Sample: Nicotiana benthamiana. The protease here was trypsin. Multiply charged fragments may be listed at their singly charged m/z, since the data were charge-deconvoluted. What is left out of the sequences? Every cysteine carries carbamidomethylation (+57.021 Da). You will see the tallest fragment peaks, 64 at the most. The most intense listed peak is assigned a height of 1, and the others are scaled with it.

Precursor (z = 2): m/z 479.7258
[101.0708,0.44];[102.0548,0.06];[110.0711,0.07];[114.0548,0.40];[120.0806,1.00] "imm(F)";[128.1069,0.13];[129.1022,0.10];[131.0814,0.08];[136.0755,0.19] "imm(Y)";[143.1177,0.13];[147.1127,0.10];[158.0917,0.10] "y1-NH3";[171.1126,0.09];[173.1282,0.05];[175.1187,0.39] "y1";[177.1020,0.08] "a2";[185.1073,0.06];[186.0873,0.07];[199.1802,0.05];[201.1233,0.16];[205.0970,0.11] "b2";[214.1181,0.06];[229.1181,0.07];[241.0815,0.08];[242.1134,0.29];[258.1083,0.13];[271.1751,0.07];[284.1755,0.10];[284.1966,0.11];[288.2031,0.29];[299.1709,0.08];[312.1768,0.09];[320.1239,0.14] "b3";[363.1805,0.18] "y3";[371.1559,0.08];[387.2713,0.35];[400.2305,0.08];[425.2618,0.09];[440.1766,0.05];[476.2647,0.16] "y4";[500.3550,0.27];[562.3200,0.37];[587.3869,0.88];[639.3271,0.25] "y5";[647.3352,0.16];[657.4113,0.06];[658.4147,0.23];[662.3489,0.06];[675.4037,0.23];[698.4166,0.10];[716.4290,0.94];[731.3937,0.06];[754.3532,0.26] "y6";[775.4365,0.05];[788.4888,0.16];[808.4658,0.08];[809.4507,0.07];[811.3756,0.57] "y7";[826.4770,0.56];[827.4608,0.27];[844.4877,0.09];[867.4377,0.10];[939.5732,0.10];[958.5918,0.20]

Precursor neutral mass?
Multiplying (m/z − 1.00728) by 2 gives a neutral mass of 957.437 Da.

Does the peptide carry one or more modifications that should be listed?
None.

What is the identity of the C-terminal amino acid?
R, arginine.

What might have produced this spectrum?
FGDYLGMR
Conf.: 99%
Not ruled out: none found

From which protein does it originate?
RNA helicase (LOC104235264, A0A1U7XK12, Nicotiana sylvestris), residues 1431 to 1438 (shared; other genes: 1).

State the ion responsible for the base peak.
The ion at m/z 120.0806 is imm(F), corresponding to the immonium ion of phenylalanine.

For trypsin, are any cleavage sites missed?
It has none.

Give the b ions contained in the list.
b2 and b3.